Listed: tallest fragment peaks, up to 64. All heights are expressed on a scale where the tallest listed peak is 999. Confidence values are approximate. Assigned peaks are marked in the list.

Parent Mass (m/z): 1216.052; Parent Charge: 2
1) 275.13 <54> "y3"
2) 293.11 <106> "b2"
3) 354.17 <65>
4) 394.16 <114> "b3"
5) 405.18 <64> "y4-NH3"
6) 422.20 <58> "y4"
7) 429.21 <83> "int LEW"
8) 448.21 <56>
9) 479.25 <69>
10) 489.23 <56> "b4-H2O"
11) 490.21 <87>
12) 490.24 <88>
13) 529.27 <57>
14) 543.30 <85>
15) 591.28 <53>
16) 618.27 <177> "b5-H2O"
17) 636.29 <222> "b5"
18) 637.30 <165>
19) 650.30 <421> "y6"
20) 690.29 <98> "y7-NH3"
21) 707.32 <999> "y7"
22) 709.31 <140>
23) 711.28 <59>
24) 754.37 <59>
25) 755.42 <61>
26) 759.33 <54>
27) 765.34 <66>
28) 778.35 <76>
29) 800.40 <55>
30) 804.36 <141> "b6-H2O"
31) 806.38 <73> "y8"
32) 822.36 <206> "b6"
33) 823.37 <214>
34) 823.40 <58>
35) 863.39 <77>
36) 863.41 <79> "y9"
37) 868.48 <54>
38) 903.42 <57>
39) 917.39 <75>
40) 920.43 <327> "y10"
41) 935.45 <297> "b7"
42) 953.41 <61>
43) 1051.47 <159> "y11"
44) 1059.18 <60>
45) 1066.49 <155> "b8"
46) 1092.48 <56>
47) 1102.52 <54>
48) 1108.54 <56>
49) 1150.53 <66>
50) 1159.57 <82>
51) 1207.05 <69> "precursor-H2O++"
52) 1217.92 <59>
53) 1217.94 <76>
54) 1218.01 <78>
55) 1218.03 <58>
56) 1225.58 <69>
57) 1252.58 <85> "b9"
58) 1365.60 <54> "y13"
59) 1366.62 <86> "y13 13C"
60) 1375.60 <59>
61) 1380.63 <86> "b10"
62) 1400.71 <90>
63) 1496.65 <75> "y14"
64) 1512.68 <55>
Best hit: YETLEWLMWQMGGVGPMFGQA (probable, 85%); else YETIEWLMWQMGGVGPMFGQA (outside chance, 15%)
The I/L forms fit the peaks equally well.
Modified residues: none
Calculated monoisotopic mass: 2430.0847 Da
Matched intensity: 61%
Observed mass: 2430.089 Da
Order not shown by the fragments: Y1-E2, L4-E5, P16-M17, G19-A21

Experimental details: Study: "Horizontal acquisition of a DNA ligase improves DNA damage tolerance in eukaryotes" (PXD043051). The analysed material came from Adineta vaga. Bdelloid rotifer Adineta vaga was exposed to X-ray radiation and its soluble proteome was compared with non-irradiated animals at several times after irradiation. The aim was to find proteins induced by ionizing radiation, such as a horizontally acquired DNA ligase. Sample conditions: material: whole animal soluble protein extract. The digesting enzyme was trypsin. MS instrument: timsTOF Pro.